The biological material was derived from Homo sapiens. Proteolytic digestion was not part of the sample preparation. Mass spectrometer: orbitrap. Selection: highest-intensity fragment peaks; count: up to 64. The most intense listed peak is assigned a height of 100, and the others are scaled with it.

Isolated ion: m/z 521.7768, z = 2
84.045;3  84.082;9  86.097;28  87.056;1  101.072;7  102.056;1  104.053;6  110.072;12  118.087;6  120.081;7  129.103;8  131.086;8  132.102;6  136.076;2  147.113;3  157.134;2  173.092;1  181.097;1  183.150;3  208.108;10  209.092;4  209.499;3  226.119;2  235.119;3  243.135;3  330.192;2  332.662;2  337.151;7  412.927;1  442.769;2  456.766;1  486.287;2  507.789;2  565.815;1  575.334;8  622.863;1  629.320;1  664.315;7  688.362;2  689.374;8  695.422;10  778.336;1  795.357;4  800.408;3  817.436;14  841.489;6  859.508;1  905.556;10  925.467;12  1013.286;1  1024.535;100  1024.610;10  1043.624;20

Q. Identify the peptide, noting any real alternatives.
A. QPQNGRMLV, 0.99

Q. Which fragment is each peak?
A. 86.10 -> Imm-L/I, 817.44 -> y7, 925.47 -> b8, 208.11 -> b2-H2O, 575.33 -> y5, 689.37 -> y6, 664.32 -> b6-NH3, 101.07 -> a1, 337.15 -> b3-NH3, 104.05 -> Imm-M, 118.09 -> y1, 795.36 -> b7-NH3, 209.09 -> b2-NH3, 84.05 -> Imm-Q-NH3, 800.41 -> y7-NH3, 226.12 -> b2, 332.66 -> b6-NH3^2, 87.06 -> Imm-N

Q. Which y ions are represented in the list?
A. y1, y5, y6 and y7.

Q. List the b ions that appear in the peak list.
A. b2 and b8.